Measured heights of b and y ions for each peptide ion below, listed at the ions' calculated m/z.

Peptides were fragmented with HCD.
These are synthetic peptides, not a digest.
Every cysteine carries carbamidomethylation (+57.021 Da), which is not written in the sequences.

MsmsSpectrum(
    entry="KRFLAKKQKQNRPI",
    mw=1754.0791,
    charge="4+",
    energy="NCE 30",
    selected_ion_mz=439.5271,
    x=[229.15, 337.87, 372.75, 376.92, 378.23, 419.60, 499.30, 500.82, 506.31, 543.00, 570.35, 605.87, 616.39, 627.36, 755.45],
    abundance=[29, 14, 29, 21, 21, 50, 100, 21, 71, 21, 57, 50, 29, 64, 29],
    assignment=["y2", "y8(3+)", "b6(2+)", "b9(3+)", "y6(2+)", "b10(3+)", "y4", "b8(2+)", "y8(2+)", "y13(3+)", "y9(2+)", "y10(2+)", "b5", "y5", "y6"]
)

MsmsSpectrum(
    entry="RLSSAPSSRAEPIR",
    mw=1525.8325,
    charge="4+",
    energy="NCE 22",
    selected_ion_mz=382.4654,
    x=[175.12, 338.19, 338.52, 357.22, 385.26, 414.74, 444.26, 458.25, 506.78, 507.28, 515.29, 542.30],
    abundance=[2, 61, 30, 1, 2, 4, 27, 25, 100, 49, 24, 2],
    assignment=["y1", "y9(3+)", "b10(3+)", "b3", "y3", "y7(2+)", "b4", "y8(2+)", "y9(2+)", "b10(2+)", "b5", "y10(2+)"]
)

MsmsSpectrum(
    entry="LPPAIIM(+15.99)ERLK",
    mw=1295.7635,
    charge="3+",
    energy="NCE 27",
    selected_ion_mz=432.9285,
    x=[147.11, 211.14, 379.23, 403.23, 416.30, 459.78, 492.32, 495.29, 519.29, 543.82, 545.34, 592.35, 692.38, 805.46, 918.54, 989.58],
    abundance=[3, 11, 2, 2, 2, 5, 2, 6, 2, 100, 3, 27, 5, 8, 5, 3],
    assignment=["y1", "b2", "b4", "y6(2+)", "y3", "y7(2+)", "b5", "y8(2+)", "b9(2+)", "y9(2+)", "y4", "y10(2+)", "y5", "y6", "y7", "y8"]
)

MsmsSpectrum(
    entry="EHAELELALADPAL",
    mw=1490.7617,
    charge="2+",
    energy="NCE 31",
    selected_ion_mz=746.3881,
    x=[132.10, 203.14, 267.11, 300.19, 338.15, 411.70, 415.22, 447.22, 467.19, 486.26, 503.76, 539.28, 580.27, 599.34, 645.32, 670.38, 709.32, 822.40, 893.44, 1006.52, 1077.56, 1192.58],
    abundance=[4, 7, 3, 100, 5, 2, 15, 8, 13, 1, 5, 2, 13, 2, 2, 2, 29, 33, 57, 19, 11, 23],
    assignment=["y1", "y2", "b2", "y3", "b3", "b7(2+)", "y4", "b8(2+)", "b4", "y5", "b9(2+)", "b10(2+)", "b5", "y6", "b12(2+)", "y7", "b6", "b7", "b8", "b9", "b10", "b11"]
)

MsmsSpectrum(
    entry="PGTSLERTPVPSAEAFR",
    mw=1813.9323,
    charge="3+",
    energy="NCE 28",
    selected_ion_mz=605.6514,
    x=[155.08, 175.12, 256.13, 343.16, 371.20, 389.20, 393.22, 421.72, 456.25, 470.25, 519.78, 522.27, 568.31, 593.30, 611.82, 615.83, 680.34, 736.90, 741.39, 747.38, 777.39, 780.41, 830.94, 842.44, 859.45, 876.46, 973.51, 1038.56, 1074.56],
    abundance=[18, 4, 10, 3, 2, 63, 7, 12, 6, 13, 36, 5, 4, 10, 2, 7, 34, 17, 2, 1, 100, 33, 41, 6, 76, 3, 5, 27, 2],
    assignment=["b2", "y1", "b3", "b4", "b7(2+)", "y7(2+)", "y3", "b8(2+)", "b5", "b9(2+)", "b10(2+)", "y4", "b11(2+)", "y5", "b12(2+)", "y11(2+)", "y6", "y13(2+)", "b7", "b15(2+)", "y7", "y14(2+)", "y15(2+)", "b8", "y16(2+)", "y8", "y9", "b10", "y10"]
)

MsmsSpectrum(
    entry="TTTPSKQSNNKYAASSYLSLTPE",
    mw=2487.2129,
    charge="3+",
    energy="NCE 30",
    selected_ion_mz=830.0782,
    x=[148.06, 203.10, 245.11, 346.16, 744.39, 833.91, 915.44, 971.98, 1015.49, 1122.56],
    abundance=[1, 2, 100, 8, 1, 2, 3, 3, 2, 2],
    assignment=["y1", "b2", "y2", "y3", "b7", "b16(2+)", "b17(2+)", "b18(2+)", "b19(2+)", "b21(2+)"]
)

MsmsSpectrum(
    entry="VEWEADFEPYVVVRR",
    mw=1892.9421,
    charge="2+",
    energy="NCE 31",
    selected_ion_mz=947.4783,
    x=[175.12, 229.12, 331.22, 415.20, 430.29, 444.77, 509.30, 529.36, 544.24, 582.83, 615.28, 640.34, 675.86, 730.30, 740.38, 833.42, 877.37, 888.54, 897.94, 1006.42, 1017.58, 1164.65, 1279.68, 1350.72, 1719.84],
    abundance=[24, 9, 3, 7, 2, 17, 2, 4, 9, 100, 2, 3, 20, 8, 3, 45, 2, 23, 2, 3, 3, 8, 2, 3, 5],
    assignment=["y1", "b2", "y2", "b3", "y3", "y7(2+)", "y8(2+)", "y4", "b4", "y9(2+)", "b5", "y10(2+)", "y11(2+)", "b6", "y12(2+)", "y13(2+)", "b7", "y7", "y14(2+)", "b8", "y8", "y9", "y10", "y11", "b14"]
)

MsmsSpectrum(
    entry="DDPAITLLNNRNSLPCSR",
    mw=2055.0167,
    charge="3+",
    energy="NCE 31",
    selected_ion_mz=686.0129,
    x=[175.12, 231.06, 328.11, 399.15, 512.24, 519.23, 552.27, 665.84, 722.38, 772.90, 829.44, 864.96, 913.49],
    abundance=[7, 4, 9, 17, 5, 8, 4, 23, 27, 100, 53, 29, 17],
    assignment=["y1", "b2", "b3", "b4", "b5", "y4", "y9(2+)", "y11(2+)", "y12(2+)", "y13(2+)", "y14(2+)", "y15(2+)", "y16(2+)"]
)

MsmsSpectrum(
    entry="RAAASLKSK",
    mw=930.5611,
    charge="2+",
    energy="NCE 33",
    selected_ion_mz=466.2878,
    x=[147.11, 234.14, 299.18, 362.24, 370.22, 393.24, 570.34, 698.43, 785.46],
    abundance=[33, 75, 2, 9, 5, 32, 61, 100, 14],
    assignment=["y1", "y2", "b3", "y3", "b4", "b8(2+)", "b6", "b7", "b8"]
)

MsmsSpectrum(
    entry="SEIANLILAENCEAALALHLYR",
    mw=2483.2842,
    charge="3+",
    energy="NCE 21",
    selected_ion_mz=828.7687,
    x=[217.08, 330.17, 401.20, 515.25, 628.33, 658.84, 715.86, 741.41, 780.39, 815.90, 854.50, 872.45, 925.54, 928.99, 985.53, 1042.55, 1078.07, 1134.61],
    abundance=[11, 12, 7, 6, 16, 1, 10, 9, 26, 57, 5, 100, 4, 92, 25, 37, 33, 13],
    assignment=["b2", "b3", "b4", "b5", "b6", "y11(2+)", "y12(2+)", "b7", "y13(2+)", "y14(2+)", "b8", "y15(2+)", "b9", "y16(2+)", "y17(2+)", "y18(2+)", "y19(2+)", "y20(2+)"]
)

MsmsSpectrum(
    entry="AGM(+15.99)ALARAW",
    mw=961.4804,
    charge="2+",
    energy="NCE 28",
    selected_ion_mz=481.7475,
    x=[129.07, 205.10, 276.10, 276.13, 344.18, 347.14, 379.70, 417.72, 432.24, 446.23, 460.22, 503.27, 531.26, 616.36, 687.39, 758.40, 834.43, 891.45],
    abundance=[3, 10, 38, 6, 2, 19, 2, 27, 26, 7, 7, 79, 2, 67, 100, 9, 4, 4],
    assignment=["b2", "y1", "b3", "y2", "b7(2+)", "b4", "b8(2+)", "y7(2+)", "y3", "y8(2+)", "b5", "y4", "b6", "y5", "y6", "b8", "y7", "y8"]
)

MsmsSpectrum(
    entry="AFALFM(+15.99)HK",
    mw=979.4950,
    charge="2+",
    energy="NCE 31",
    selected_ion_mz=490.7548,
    x=[147.11, 219.11, 284.17, 289.64, 290.15, 346.18, 381.70, 403.23, 431.21, 455.24, 578.28, 691.36, 762.40, 909.47],
    abundance=[18, 92, 28, 2, 43, 13, 32, 3, 17, 27, 59, 51, 100, 4],
    assignment=["y1", "b2", "y2", "y4(2+)", "b3", "y5(2+)", "y6(2+)", "b4", "y3", "y7(2+)", "y4", "y5", "y6", "y7"]
)

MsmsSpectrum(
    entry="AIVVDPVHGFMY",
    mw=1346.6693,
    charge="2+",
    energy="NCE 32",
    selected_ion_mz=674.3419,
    x=[182.08, 185.13, 284.20, 313.12, 383.27, 425.70, 498.29, 654.27, 831.47, 850.39, 888.49, 965.42, 1035.56, 1064.49, 1163.56, 1166.60],
    abundance=[25, 100, 54, 9, 4, 2, 2, 36, 1, 44, 2, 30, 7, 26, 23, 4],
    assignment=["y1", "b2", "b3", "y2", "b4", "y7(2+)", "b5", "y5", "b8", "y7", "b9", "y8", "b10", "y9", "y10", "b11"]
)

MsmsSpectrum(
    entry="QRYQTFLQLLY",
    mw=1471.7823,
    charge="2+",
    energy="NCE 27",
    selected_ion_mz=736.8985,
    x=[182.08, 285.17, 295.17, 408.25, 412.71, 448.23, 469.25, 533.28, 536.31, 576.29, 589.82, 646.36, 677.34, 824.40, 937.49, 1065.55, 1178.63, 1291.72],
    abundance=[13, 3, 33, 6, 9, 2, 27, 100, 5, 10, 70, 9, 9, 26, 38, 77, 64, 5],
    assignment=["y1", "b2", "y2", "y3", "b6(2+)", "b3", "b7(2+)", "b8(2+)", "y4", "b4", "b9(2+)", "b10(2+)", "b5", "b6", "b7", "b8", "b9", "b10"]
)